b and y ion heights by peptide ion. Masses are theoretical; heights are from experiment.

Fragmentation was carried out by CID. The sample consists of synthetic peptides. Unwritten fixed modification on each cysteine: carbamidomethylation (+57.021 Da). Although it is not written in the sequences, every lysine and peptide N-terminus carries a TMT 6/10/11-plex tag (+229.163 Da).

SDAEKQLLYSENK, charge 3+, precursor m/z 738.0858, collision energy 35
672.4004 (999) "b8(2+)", 615.8583 (649) "b7(2+)", 891.0141 (609) "y11(2+)", 869.4566 (579) "y5",
706.3933 (549) "y4", 753.9321 (410) "b9(2+)", 559.3163 (380) "b6(2+)", 432.2292 (290) "b2",
982.5406 (280) "y6", 861.9694 (250) "b11(2+)", 490.3187 (230) "y2", 918.9908 (200) "b12(2+)",
797.4481 (170) "b10(2+)", 790.9742 (160) "y9(2+)", 619.3613 (130) "y3", 632.3089 (130) "b4",
495.2870 (110) "b5(2+)", 948.5276 (100) "y12(2+)", 1095.6248 (90) "y7", 376.2757 (80) "y1",
503.2663 (50) "b3", 855.4955 (50) "y10(2+)", 491.7740 (40) "y6(2+)", 317.2022 (30) "b1",
1223.6833 (30) "y8", 989.5668 (20) "b5", 1117.6254 (20) "b6", 1230.7095 (20) "b7",
1343.7935 (20) "b8", 1506.8568 (10) "b9"

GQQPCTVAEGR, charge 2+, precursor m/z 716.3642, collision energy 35
543.3088 (999) "b3", 889.4196 (959) "y8", 1200.5880 (669) "b9", 1000.5084 (400) "b7",
415.2502 (350) "b2", 232.1404 (300) "y2", 432.2201 (260) "y4", 1071.5454 (210) "b8",
1017.4782 (190) "y9", 901.4399 (160) "b6", 1257.6095 (150) "b10", 396.6871 (110) "y7(2+)",
287.1917 (90) "b1", 800.3922 (90) "b5", 632.3362 (80) "y6", 1145.5367 (80) "y10",
531.2885 (70) "y5", 792.3669 (50) "y7", 361.1830 (40) "y3", 640.3616 (40) "b4",
445.2134 (20) "y8(2+)", 573.2720 (10) "y10(2+)"

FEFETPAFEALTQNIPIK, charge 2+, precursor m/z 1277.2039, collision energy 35
586.4125 (999) "y3", 883.4399 (519) "b5", 782.3922 (450) "b4", 1967.9952 (420) "b15",
1670.9679 (410) "y13", 1327.6407 (220) "b9", 1042.6458 (200) "y7", 1511.7620 (190) "b11",
1198.5981 (180) "b8", 1226.7670 (180) "y9", 1398.6779 (180) "b10", 1854.9111 (180) "b14",
506.2812 (170) "b2", 1051.5298 (160) "b7", 653.3496 (130) "b3", 699.4966 (120) "y4",
1772.0155 (120) "y14", 376.2757 (110) "y1", 813.5396 (110) "y5", 1155.7299 (100) "y8",
1355.8096 (100) "y10", 1612.8097 (80) "b12", 941.5981 (70) "y6", 1502.8781 (70) "y11",
1740.8682 (70) "b13", 377.2386 (40) "b1", 1901.0581 (40) "y15", 489.3598 (30) "y2",
1573.9152 (30) "y12", 980.4927 (20) "b6", 1024.5669 (20) "y16(2+)"

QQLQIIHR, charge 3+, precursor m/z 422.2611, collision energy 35
486.2874 (999) "b2", 538.3460 (919) "y4", 666.4045 (430) "y5", 727.4300 (350) "b4",
599.3714 (330) "b3", 312.1779 (290) "y2", 175.1190 (180) "y1", 269.6766 (160) "y4(2+)",
545.8322 (160) "b7(2+)", 390.2480 (150) "y6(2+)", 333.7059 (110) "y5(2+)", 358.2288 (80) "b1",
840.5141 (80) "b5", 156.5926 (60) "y2(2+)", 213.1346 (60) "y3(2+)", 425.2619 (30) "y3",
779.4886 (20) "y6", 953.5981 (20) "b6"

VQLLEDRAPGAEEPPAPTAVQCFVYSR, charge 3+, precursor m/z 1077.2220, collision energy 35
819.4385 (999) "b13(2+)", 1152.0656 (859) "y21(2+)", 1592.7889 (719) "y14", 796.8981 (669) "y14(2+)",
754.9172 (460) "b12(2+)", 1327.6464 (350) "y11", 952.0098 (340) "b16(2+)", 927.5349 (330) "b6",
1637.8696 (310) "b13", 1209.5790 (230) "y22(2+)", 1451.2136 (230) "y26(2+)", 812.5079 (180) "b5",
867.9648 (170) "b14(2+)", 1495.7362 (170) "y13", 1330.6423 (160) "y24(2+)", 542.3217 (130) "b7(2+)",
1387.1843 (120) "y25(2+)", 690.3959 (110) "b11(2+)", 1154.6731 (110) "b8", 457.2972 (100) "b2",
570.3813 (100) "b3", 916.4912 (100) "b15(2+)", 1721.8315 (100) "y15", 683.4653 (90) "b4",
959.4404 (90) "y7", 1038.4963 (90) "y19(2+)", 577.8402 (80) "b8(2+)", 1058.5088 (80) "y8",
1200.1421 (80) "b21(2+)", 831.3818 (70) "y6", 1051.0599 (70) "b18(2+)", 1398.6835 (70) "y12",
1508.8270 (70) "b12", 1528.2734 (70) "b26(2+)", 664.3268 (60) "y11(2+)", 1086.5785 (60) "b19(2+)",
1129.5459 (60) "y9", 1274.1002 (60) "y23(2+)", 671.3511 (50) "y5", 1136.1128 (50) "b20(2+)",
1403.2258 (50) "b24(2+)", 329.2386 (40) "b1", 925.9407 (40) "y16(2+)", 524.2827 (30) "y4",
1230.5936 (30) "y10", 1353.6915 (30) "b23(2+)", 1484.7574 (30) "b25(2+)", 425.2143 (20) "y3",
654.8773 (20) "b10(2+)", 748.3718 (20) "y13(2+)", 961.4593 (20) "y17(2+)", 1000.5361 (20) "b17(2+)",
1083.6360 (20) "b7", 1280.1573 (20) "b22(2+)", 1379.7844 (20) "b11", 1903.0122 (20) "b16",
529.7581 (10) "y8(2+)", 615.8004 (10) "y10(2+)", 626.3666 (10) "b9(2+)", 989.9700 (10) "y18(2+)",
1734.9224 (10) "b14"

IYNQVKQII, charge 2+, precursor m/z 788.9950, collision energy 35
666.9056 (999) "b7(2+)", 723.4477 (919) "b8(2+)", 602.8763 (450) "b6(2+)", 1234.7357 (330) "y8",
730.5024 (210) "y4", 343.2543 (160) "b1", 748.4191 (150) "b4", 1071.6724 (150) "y7",
847.4875 (140) "b5", 506.3176 (100) "b2", 829.5709 (100) "y5", 620.3605 (90) "b3",
957.6295 (80) "y6", 1204.7454 (30) "b6"

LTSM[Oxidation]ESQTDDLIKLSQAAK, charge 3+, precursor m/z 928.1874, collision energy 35
715.4789 (999) "y9(2+)", 772.9924 (749) "y10(2+)", 733.4406 (500) "y5", 969.0187 (500) "b13(2+)",
1203.7825 (500) "y7", 1220.6539 (500) "y18(2+)", 376.2757 (250) "y1", 602.3949 (250) "y7(2+)",
846.5247 (250) "y6", 988.5751 (250) "y14(2+)", 1025.5608 (250) "b14(2+)", 1168.6246 (250) "b17(2+)",
1353.6041 (250) "b10"

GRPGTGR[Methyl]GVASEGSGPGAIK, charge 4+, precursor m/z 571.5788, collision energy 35
598.9851 (999) "b18(3+)", 489.3598 (599) "y2", 376.2757 (569) "y1", 523.9480 (519) "b15(3+)",
785.4184 (490) "b15(2+)", 636.6798 (410) "b19(3+)", 562.9827 (320) "y16(3+)", 556.2990 (310) "b16(3+)",
617.4184 (310) "y4", 560.3969 (300) "y3", 897.9741 (260) "b18(2+)", 357.7392 (210) "y5(2+)",
456.9230 (210) "b12(3+)", 575.3061 (210) "b17(3+)", 862.4555 (190) "b17(2+)", 756.9077 (170) "b14(2+)",
771.4926 (150) "y6", 714.4711 (140) "y5", 504.9409 (90) "b14(3+)", 713.3917 (90) "b13(2+)",
540.3455 (80) "b3", 541.3250 (80) "b9(2+)", 684.8809 (80) "b12(2+)", 386.2499 (60) "y6(2+)",
475.9302 (50) "b13(3+)", 529.3002 (50) "y15(3+)", 429.7660 (40) "y7(2+)", 378.2217 (30) "b6(2+)",
413.9088 (30) "b11(3+)", 491.7908 (30) "b8(2+)", 522.7980 (30) "y9(2+)", 620.3596 (30) "b11(2+)",
679.8775 (30) "y13(2+)", 755.4362 (30) "b6", 915.5461 (30) "y8", 245.1835 (20) "y2(2+)",
384.8982 (20) "b10(3+)", 443.2928 (20) "b2", 458.2767 (20) "y8(2+)", 510.2930 (20) "y14(3+)",
576.8436 (20) "b10(2+)", 698.4147 (20) "b5", 764.9359 (20) "y14(2+)", 793.4466 (20) "y15(2+)",
921.0076 (20) "y18(2+)", 463.2801 (10) "b7(2+)", 601.8326 (10) "y11(2+)", 651.3668 (10) "y12(2+)",
666.3745 (10) "y19(3+)", 954.5161 (10) "b19(2+)"

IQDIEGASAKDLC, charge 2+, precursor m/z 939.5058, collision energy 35
793.9431 (999) "b11(2+)", 586.3398 (420) "b3", 850.4852 (280) "b12(2+)", 1292.6718 (200) "y10",
828.4664 (170) "b5", 1050.5452 (170) "y8", 736.4297 (120) "b10(2+)", 922.4865 (100) "y6",
1179.5876 (90) "y9", 699.4238 (80) "b4", 885.4879 (70) "b6", 343.2543 (60) "b1",
471.3128 (60) "b2", 835.4545 (60) "y5", 764.4174 (50) "y4", 956.5250 (50) "b7",
1407.6987 (40) "y11", 993.5236 (30) "y7", 1043.5570 (30) "b8", 1114.5941 (30) "b9",
1535.7573 (30) "y12"

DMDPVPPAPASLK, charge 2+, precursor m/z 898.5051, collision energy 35
591.2646 (999) "b3", 1009.6243 (919) "y8", 1205.7455 (729) "y10", 787.3857 (589) "b5",
744.4817 (180) "y5", 1052.5284 (80) "b8", 505.3158 (70) "y8(2+)", 345.1971 (60) "b1",
688.3173 (50) "b4", 912.5716 (50) "y7", 376.2757 (40) "y1", 476.2376 (40) "b2",
576.3918 (40) "y3", 815.5188 (30) "y6", 1320.7725 (30) "y11", 1420.7344 (30) "b12",
489.3598 (20) "y2", 884.4385 (20) "b6", 1220.6183 (20) "b10", 1451.8130 (20) "y12",
726.4101 (10) "y12(2+)", 1108.6927 (10) "y9"

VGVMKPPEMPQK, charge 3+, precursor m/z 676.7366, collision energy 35
648.8911 (999) "b8(2+)", 601.3871 (697) "y3", 487.3171 (687) "b5(2+)", 850.4856 (666) "y11(2+)",
714.4114 (624) "b9(2+)", 1055.5757 (614) "y7", 732.4276 (395) "y4", 528.2915 (302) "y7(2+)",
772.4407 (229) "y9(2+)", 973.6269 (219) "b5", 329.2386 (156) "b1", 485.3285 (156) "b3",
376.2757 (146) "y1", 958.5229 (135) "y6", 616.3690 (125) "b4", 301.1972 (114) "y3(2+)",
386.2601 (114) "b2", 826.9670 (104) "b11(2+)", 821.9749 (94) "y10(2+)", 535.8434 (83) "b6(2+)",
706.9204 (83) "y8(2+)", 504.3343 (62) "y2", 861.4702 (42) "y5", 762.9377 (31) "b10(2+)",
1427.8154 (31) "b9", 479.7651 (21) "y6(2+)", 1296.7750 (21) "b8", 366.7174 (10) "y4(2+)",
1543.8740 (10) "y9"

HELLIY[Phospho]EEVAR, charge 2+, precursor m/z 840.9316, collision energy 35
722.4398 (999) "b4", 1185.5916 (889) "y9", 1072.5074 (639) "y8", 609.3558 (629) "b3",
496.2717 (599) "b2", 474.2671 (490) "y4", 959.4234 (460) "y7", 367.2291 (400) "b1",
1207.5962 (330) "b7", 1506.7443 (290) "b10", 668.8230 (270) "b8(2+)", 1336.6388 (260) "b8",
1314.6342 (210) "y10", 1435.7072 (190) "b9", 604.3017 (180) "b7(2+)", 345.2245 (150) "y3",
1078.5536 (140) "b6", 718.3572 (130) "b9(2+)", 603.3097 (120) "y5", 846.3394 (120) "y6",
539.7804 (90) "b6(2+)", 753.8758 (80) "b10(2+)", 657.8207 (50) "y10(2+)", 246.1561 (30) "y2",
418.2656 (30) "b5(2+)", 593.2994 (20) "y9(2+)", 835.5239 (20) "b5", 480.2153 (10) "y7(2+)"

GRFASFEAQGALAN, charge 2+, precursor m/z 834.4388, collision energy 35
768.4120 (999) "b13(2+)", 732.8935 (849) "b12(2+)", 676.3514 (430) "b11(2+)", 640.8329 (180) "b10(2+)",
512.7743 (100) "b7(2+)", 612.3221 (100) "b9(2+)", 1024.5414 (90) "b7", 661.3983 (70) "b4",
895.4988 (50) "b6", 1223.6371 (50) "b9", 573.2991 (40) "y6", 1095.5785 (40) "b8",
1351.6956 (40) "b11", 644.3362 (30) "y7", 748.4304 (30) "b5", 443.2928 (20) "b2",
590.3612 (20) "b3", 691.3466 (20) "y13(2+)", 1280.6584 (20) "b10", 548.2928 (10) "b8(2+)",
773.3788 (10) "y8", 1007.4792 (10) "y10", 1078.5164 (10) "y11", 1464.7797 (10) "b12"

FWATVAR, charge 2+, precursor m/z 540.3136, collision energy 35
703.3886 (999) "y6", 905.5082 (729) "b6", 735.4027 (659) "b4", 834.4711 (639) "b5",
377.2386 (490) "b1", 517.3093 (370) "y5", 175.1190 (350) "y1", 634.3550 (300) "b3",
563.3179 (230) "b2", 446.2722 (90) "y4", 345.2245 (70) "y3", 246.1561 (40) "y2"